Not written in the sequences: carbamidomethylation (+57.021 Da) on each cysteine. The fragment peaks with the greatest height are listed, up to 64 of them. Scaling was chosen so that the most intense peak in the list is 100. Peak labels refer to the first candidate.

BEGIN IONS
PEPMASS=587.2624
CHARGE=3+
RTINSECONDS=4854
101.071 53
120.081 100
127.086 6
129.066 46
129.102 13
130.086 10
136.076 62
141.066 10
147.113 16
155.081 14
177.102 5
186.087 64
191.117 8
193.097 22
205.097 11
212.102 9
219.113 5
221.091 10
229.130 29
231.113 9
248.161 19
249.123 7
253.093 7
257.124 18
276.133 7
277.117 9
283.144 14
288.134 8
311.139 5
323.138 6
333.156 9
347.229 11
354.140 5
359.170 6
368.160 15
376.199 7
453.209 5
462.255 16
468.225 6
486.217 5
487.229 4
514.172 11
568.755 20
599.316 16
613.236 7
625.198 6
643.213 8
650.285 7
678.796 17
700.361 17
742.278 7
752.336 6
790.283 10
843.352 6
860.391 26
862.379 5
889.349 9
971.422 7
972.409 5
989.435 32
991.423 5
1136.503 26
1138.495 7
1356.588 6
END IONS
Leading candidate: not identified
Neutral mass: 1758.765 Da

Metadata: The biological source of the sample is Dreissena rostriformis bugensis. Proteolysis was carried out with trypsin. The experiment used Q Exactive HF-X as its mass spectrometer.